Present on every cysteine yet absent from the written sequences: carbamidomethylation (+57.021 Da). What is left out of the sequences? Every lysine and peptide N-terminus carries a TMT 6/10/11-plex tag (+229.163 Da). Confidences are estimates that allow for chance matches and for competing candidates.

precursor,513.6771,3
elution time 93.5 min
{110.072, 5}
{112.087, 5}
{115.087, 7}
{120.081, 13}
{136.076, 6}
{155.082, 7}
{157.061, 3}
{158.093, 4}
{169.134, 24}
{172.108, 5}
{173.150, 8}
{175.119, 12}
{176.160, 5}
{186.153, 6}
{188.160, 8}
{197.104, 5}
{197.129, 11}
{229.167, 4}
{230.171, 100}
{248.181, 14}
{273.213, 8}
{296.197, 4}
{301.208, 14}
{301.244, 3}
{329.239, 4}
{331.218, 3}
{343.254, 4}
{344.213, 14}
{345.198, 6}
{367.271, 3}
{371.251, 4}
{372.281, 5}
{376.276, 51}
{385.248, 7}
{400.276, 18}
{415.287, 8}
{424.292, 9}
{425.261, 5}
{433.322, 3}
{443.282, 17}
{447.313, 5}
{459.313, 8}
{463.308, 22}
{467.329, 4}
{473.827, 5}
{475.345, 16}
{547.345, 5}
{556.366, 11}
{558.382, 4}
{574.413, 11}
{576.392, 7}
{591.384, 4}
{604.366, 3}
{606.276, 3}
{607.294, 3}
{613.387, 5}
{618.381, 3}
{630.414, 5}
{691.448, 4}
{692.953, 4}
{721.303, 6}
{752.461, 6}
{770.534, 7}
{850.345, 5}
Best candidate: NVLGRPVVVK 99%
Modified residues: only the fixed ones | Share of listed intensity explained: 45% | Backbone bonds with an ion: 8 of 9 | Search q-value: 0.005 | Species: Emiliania huxleyi
Assignments: y1 +K (376.276), y2 +V (475.345), y3 +V (574.413), y5 +PV (770.534), b1 +N (344.213), b2 +V (443.282), b3 +L (556.366), b4 +G (613.387), b5^2 +R (385.248), b5-NH3 (752.461), b6-NH3^2 (425.261), a2 (415.287), PVV internal (296.197), immonium R-NH3 (112.087), whole tag (230.171)

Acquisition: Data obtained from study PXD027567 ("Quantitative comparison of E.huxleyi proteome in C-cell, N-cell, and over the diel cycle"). Taxon: Emiliania huxleyi. Digestion was done with trypsin. Which instrument and fragmentation? Q Exactive HF and HCD.